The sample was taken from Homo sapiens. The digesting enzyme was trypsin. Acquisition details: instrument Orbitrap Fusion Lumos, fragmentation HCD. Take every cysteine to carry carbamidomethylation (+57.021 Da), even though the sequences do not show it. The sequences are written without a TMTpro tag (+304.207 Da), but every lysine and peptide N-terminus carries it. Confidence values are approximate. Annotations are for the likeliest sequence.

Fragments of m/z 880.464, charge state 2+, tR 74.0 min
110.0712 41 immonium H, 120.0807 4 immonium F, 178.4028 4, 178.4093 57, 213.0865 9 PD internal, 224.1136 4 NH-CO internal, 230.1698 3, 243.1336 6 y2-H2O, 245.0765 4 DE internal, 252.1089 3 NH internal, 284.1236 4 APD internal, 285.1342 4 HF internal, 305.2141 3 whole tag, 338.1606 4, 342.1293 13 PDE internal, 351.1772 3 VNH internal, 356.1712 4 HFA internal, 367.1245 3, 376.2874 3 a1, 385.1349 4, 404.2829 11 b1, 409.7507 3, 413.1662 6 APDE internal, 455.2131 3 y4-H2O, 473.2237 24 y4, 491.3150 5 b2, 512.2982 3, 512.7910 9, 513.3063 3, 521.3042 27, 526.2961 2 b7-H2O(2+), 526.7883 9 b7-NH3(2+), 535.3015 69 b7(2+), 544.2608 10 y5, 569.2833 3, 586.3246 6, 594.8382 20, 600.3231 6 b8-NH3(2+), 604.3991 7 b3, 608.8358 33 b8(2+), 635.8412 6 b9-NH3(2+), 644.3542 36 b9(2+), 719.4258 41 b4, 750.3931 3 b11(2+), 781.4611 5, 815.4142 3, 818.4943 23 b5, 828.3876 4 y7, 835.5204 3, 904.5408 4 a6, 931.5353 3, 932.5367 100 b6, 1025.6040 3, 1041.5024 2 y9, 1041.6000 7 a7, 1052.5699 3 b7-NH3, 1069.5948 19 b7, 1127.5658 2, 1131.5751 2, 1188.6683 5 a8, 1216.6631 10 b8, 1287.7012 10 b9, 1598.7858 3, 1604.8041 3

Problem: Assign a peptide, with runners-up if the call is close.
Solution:
#1 VSLDVNHFAPDEL (0.99)

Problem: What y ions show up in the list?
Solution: y4, y5, y7 and y9.